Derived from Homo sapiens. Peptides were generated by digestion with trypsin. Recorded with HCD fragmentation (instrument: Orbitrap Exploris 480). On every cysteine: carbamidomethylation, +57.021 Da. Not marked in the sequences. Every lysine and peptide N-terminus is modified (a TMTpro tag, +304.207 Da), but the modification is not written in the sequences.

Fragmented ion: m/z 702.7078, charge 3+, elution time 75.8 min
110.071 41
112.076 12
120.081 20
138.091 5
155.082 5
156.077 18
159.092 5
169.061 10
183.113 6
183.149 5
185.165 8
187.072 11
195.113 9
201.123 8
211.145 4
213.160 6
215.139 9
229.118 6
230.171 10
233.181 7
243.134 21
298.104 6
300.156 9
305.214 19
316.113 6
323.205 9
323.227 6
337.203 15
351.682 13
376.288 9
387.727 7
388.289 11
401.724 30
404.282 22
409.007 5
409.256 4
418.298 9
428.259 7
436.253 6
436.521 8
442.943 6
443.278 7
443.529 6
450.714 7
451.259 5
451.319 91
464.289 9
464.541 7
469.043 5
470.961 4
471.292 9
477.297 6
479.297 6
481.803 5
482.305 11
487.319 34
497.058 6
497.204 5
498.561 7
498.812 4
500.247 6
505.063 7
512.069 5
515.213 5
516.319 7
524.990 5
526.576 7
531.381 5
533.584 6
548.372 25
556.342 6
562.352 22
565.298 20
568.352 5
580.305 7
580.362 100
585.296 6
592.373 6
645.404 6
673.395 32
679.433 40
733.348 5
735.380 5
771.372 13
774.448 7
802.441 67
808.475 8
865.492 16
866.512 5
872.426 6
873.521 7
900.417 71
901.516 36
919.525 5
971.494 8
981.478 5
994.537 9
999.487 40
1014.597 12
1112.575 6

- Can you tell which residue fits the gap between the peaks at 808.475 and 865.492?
  A residue mass of 57.021, that of glycine (G), matches the observed gap of 57.017.

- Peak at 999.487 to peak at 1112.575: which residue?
  For a gap of 113.088, the match is leucine or isoleucine (L/I), with residue mass 113.084.

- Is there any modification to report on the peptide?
  Yes. What should be reported: phosphorylation on T2.

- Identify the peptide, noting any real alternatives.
  VT[Phospho]WEVLEGEVEK 99%

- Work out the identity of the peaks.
  159.092,immonium W
169.061,int. EG-H2O
185.165,int. VL-CO
187.072,int. EG
201.123,int. EV-CO
213.160,int. VL
215.139,int. LE-CO
229.118,int. EV
243.134,int. LE
298.104,int. EGE-H2O
300.156,int. LEG
305.214,intact tag
316.113,int. EGE
376.288,a1
404.282,b1
451.319,y1
487.319,b2-H3PO4
562.352,y2-H2O
580.362,y2
585.296,b2
673.395,b3-H3PO4
679.433,y3
771.372,b3
802.441,b4-H3PO4
808.475,y4
865.492,y5
872.426,a4
900.417,b4
901.516,b5-H3PO4
971.494,a5
981.478,b5-H2O
994.537,y6
999.487,b5
1014.597,b6-H3PO4
1112.575,b6

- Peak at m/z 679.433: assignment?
  m/z 679.433 is identified as y3, representing the last 3 residues (VEK), charge 1+.

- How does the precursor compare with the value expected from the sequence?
  Error in ppm: +3.5 (calculated m/z 702.7054).

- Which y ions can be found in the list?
  y1, y2, y3, y4, y5 and y6.

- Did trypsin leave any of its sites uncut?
  Zero.